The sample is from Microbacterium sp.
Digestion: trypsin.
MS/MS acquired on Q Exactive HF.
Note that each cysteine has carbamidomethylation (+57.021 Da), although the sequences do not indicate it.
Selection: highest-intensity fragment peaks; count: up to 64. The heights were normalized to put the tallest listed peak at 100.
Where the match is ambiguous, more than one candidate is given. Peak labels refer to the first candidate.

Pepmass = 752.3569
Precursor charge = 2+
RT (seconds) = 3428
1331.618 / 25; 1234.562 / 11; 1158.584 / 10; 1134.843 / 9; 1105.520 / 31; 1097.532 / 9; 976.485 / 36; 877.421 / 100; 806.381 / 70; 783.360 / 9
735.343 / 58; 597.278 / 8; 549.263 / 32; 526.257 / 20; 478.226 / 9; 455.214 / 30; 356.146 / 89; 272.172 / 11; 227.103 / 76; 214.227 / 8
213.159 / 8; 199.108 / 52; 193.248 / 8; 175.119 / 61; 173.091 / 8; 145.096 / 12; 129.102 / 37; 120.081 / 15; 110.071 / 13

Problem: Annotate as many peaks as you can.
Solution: 175.12 y1 +R, 478.23 y4 +STD, 549.26 y5 +A, 735.34 y6 +W, 806.38 y7 +A, 877.42 y8 +A, 976.49 y9 +V, 1105.52 y10 +E, 1234.56 y11 +E, 1331.62 y12 +P, 173.09 b2 +AT, 145.10 a2, 199.11 internal TP, 227.10 internal PE, 356.15 internal PEE, 455.21 internal PEEV

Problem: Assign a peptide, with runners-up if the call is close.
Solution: ATPEEVAAWASTDR (near certain)

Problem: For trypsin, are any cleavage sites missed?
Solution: The peptide contains none.

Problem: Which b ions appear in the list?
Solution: b2.

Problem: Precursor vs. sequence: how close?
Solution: The mass error is -0.6 ppm, as the calculated m/z is 752.3573.

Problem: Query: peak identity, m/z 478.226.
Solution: It is y4 at m/z 478.226: the last 4 residues (STDR), charge 1+.